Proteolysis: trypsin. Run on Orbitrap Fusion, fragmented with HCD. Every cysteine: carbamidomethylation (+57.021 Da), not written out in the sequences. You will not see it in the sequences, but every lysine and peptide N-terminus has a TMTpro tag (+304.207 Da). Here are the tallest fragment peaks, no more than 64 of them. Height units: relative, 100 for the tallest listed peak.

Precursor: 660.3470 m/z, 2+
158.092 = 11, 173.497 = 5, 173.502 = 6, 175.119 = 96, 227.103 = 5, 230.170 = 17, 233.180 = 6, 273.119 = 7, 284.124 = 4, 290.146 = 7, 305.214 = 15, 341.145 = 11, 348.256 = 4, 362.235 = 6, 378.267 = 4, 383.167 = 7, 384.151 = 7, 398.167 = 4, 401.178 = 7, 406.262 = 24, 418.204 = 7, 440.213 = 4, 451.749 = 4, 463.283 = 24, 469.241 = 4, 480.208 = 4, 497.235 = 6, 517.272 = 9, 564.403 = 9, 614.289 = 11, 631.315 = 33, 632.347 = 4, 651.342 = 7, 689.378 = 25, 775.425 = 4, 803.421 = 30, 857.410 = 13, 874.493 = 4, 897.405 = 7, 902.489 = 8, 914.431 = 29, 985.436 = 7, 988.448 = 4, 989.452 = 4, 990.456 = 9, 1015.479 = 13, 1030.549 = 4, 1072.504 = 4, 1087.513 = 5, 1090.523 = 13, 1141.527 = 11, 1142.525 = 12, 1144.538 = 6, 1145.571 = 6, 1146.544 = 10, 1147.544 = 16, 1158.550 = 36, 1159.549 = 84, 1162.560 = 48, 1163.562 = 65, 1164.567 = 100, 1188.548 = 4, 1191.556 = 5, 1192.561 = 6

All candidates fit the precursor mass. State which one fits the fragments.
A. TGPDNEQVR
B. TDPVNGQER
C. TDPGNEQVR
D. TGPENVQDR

Pick D, TGPENVQDR. Matches among the b and y ions: 6 for A, 4 for B, 4 for C and 14 for D.

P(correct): 99%
Matched peaks:
| m/z | ion |
|---|---|
| 158.09 | y1-NH3 |
| 175.12 | y1 |
| 273.12 | y2-NH3 |
| 284.12 | int. GPE |
| 290.15 | y2 |
| 305.21 | whole tag |
| 341.15 | int. PEN |
| 378.27 | a1 |
| 398.17 | int. GPEN |
| 401.18 | y3-NH3 |
| 406.26 | b1 |
| 418.20 | y3 |
| 440.21 | int. PENV |
| 463.28 | b2 |
| 517.27 | y4 |
| 614.29 | y5-NH3 |
| 631.32 | y5 |
| 651.34 | prec-H2O++ |
| 689.38 | b4 |
| 775.43 | a5 |
| 803.42 | b5 |
| 857.41 | y7 |
| 874.49 | a6 |
| 897.41 | y8-NH3 |
| 902.49 | b6 |
| 914.43 | y8 |
| 1030.55 | b7 |
| 1145.57 | b8 |